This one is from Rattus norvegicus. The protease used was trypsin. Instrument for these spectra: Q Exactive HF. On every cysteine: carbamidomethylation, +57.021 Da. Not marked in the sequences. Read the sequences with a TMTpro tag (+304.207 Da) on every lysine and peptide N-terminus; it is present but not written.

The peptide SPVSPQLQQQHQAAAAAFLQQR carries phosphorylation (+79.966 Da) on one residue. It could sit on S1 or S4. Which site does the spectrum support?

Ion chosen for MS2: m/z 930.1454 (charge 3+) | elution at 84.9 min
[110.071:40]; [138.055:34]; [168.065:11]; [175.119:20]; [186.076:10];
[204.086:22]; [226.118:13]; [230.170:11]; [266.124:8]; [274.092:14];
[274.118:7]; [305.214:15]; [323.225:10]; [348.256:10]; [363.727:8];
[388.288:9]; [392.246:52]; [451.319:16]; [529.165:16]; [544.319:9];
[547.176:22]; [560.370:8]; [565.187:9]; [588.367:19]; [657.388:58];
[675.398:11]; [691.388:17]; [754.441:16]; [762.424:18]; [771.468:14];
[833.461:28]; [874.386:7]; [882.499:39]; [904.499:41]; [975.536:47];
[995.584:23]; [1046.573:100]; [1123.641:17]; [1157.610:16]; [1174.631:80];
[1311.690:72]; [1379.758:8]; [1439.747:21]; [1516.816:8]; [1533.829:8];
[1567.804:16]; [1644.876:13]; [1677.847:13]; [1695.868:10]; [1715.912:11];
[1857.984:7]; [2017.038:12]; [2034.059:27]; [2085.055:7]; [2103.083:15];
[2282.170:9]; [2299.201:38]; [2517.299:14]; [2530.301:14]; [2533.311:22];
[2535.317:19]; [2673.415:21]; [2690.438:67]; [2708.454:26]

The modification must be on S4, not on S1, to fit b1 at 392.246 and b3 at 588.367. Modified at S4: SPVS[Phospho]PQLQQQHQAAAAAFLQQR.

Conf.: 0.99
Marked peaks:
m/z 110.07: Imm-H
m/z 175.12: y1
m/z 226.12: int PQ
m/z 266.12: int QH
m/z 305.21: intact tag
m/z 392.25: b1
m/z 544.32: y4
m/z 560.37: a3
m/z 588.37: b3
m/z 657.39: b4-H3PO4
m/z 691.39: y5
m/z 754.44: b5-H3PO4
m/z 762.42: y6
m/z 833.46: y7
m/z 882.50: b6-H3PO4
m/z 904.50: y8
m/z 975.54: y9
m/z 995.58: b7-H3PO4
m/z 1046.57: y10
m/z 1123.64: b8-H3PO4
m/z 1157.61: y11-NH3
m/z 1174.63: y11
m/z 1311.69: y12
m/z 1379.76: b10-H3PO4
m/z 1439.75: y13
m/z 1516.82: b11-H3PO4
m/z 1567.80: y14
m/z 1644.88: b12-H3PO4
m/z 1695.87: y15
m/z 1715.91: b13-H3PO4
m/z 1857.98: b15-H3PO4
m/z 2017.04: y18-NH3
m/z 2034.06: y18
m/z 2103.08: y19-H3PO4
m/z 2299.20: y21-H3PO4